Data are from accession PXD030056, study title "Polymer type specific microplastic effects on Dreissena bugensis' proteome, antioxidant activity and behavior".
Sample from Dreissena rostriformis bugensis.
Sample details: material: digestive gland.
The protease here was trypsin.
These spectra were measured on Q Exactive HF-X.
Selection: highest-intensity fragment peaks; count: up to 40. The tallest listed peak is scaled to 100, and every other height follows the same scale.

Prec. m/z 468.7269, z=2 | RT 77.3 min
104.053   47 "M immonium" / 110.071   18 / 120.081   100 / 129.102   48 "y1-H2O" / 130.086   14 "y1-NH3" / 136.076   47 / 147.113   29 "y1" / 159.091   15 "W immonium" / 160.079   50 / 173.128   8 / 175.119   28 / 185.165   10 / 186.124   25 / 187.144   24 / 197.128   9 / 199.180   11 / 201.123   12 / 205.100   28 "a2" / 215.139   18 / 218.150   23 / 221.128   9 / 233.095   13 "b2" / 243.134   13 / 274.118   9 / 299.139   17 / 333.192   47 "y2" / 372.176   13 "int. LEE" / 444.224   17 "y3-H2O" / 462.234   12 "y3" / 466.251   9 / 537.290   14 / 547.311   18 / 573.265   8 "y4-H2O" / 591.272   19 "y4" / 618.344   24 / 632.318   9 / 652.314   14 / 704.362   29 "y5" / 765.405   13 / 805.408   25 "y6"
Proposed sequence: MTLEEWK
Match probability: 0.99
Formula: C42H65N9O13S
Calculated monoisotopic mass: 935.4423 Da
Precursor error: -3.2 ppm
Observed mass: 935.439 Da
Residues whose order the peaks leave open: none